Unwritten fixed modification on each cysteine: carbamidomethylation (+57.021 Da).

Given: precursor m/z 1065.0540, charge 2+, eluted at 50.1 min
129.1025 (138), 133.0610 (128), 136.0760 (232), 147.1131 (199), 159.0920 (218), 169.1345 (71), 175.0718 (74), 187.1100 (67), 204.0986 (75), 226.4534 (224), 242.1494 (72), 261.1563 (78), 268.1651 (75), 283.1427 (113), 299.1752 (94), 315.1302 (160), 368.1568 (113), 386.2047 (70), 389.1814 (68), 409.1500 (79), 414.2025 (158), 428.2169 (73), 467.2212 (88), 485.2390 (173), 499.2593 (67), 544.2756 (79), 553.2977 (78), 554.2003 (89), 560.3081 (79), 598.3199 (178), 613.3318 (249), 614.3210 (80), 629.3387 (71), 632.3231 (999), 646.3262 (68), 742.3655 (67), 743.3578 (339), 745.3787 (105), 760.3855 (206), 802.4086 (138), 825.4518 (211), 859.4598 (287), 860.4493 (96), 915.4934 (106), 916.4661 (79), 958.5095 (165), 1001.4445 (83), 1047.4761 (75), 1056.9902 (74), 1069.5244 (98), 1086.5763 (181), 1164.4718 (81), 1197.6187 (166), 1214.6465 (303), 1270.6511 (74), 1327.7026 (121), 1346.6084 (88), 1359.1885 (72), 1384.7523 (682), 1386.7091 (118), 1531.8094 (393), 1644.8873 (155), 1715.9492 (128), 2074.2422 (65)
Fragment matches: y1 +K = 147.1131 | y6 = 632.3231 | y7 +Q = 760.3855 | y8 +V = 859.4598 | y9 +V = 958.5095 | y10 +Q = 1086.5763 | y11 +Q = 1214.6465 | y12 +I = 1327.7026 | y13 +G = 1384.7523 | y14 +F = 1531.8094 | y15 +L = 1644.8873 | y16 +A = 1715.9492 | b4 = 315.1302 | b5 +V = 414.2025 | b6 +A = 485.2390 | b7 +L = 598.3199 | b8 +F = 745.3787 | b9 +G = 802.4086 | b10 +I = 915.4934 | y1-H2O = 129.1025 | y6-H2O = 614.3210 | y7-H2O = 742.3655 | y7-NH3 = 743.3578 | y11-NH3 = 1197.6187 | b6-H2O = 467.2212 | a5 = 386.2047 | internal IQ = 242.1494
Putative peptide: GAADVALFGIQQVVQPTDATK (prob. 90%)
PTMs: none | Formula: C94H153N25O31 | Theoretical neutral mass: 2128.1164 Da | Explained intensity: 61% | Backbone bonds with an ion: 13 of 20 | Precursor neutral mass: 2128.093 Da | Residues the ladder does not order: G1-D4, P16-T20

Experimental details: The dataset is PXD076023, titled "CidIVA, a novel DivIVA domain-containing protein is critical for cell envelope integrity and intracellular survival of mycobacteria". Recorded for this sample: organism: Mycobacterium smegmatis; material: cell lysate immunoprecipitate; treatment: anti-FLAG pull-down; time: 12 h growth. For digestion, trypsin was used. Acquisition: HCD on orbitrap.